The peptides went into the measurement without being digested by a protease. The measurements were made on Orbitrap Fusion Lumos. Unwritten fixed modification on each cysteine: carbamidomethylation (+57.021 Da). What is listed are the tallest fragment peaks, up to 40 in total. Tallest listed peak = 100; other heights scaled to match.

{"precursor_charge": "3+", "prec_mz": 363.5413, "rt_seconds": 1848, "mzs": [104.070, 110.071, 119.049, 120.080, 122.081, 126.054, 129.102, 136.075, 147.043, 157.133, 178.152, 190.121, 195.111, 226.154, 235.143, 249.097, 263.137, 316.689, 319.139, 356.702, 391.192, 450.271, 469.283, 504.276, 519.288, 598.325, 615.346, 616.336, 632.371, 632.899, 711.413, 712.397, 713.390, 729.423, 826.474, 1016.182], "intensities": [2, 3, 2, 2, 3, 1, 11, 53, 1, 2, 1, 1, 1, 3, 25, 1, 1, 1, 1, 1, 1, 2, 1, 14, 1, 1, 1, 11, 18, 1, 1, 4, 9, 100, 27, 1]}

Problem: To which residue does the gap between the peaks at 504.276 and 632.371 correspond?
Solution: Measured gap 128.095 versus residue mass 128.095: a match to lysine (K).

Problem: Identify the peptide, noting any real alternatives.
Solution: YVPPKSREL (prob. 99%)

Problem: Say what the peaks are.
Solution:
- Imm-Y, 136.075
- int PP, 195.111
- int PK, 226.154
- a2, 235.143
- b2, 263.137
- y5^2, 316.689
- y6-NH3^2, 356.702
- int PKSR, 469.283
- y4, 504.276
- int PKSRE, 598.325
- y5-NH3, 615.346
- y5, 632.371
- y6-H2O, 711.413
- y6-NH3, 712.397
- y6, 729.423
- y7, 826.474

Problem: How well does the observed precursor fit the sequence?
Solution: Error in ppm: -0.5 (calculated m/z 363.5415).

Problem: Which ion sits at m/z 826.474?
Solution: m/z 826.474 represents y7, namely the last 7 residues (PPKSREL), charge 1+.

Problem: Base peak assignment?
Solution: m/z 729.423 is labelled y6, which refers to the last 6 residues (PKSREL), charge 1+.

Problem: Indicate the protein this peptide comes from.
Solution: Coronin-1A (CORO1A, P31146, Homo sapiens), residues 396 to 404.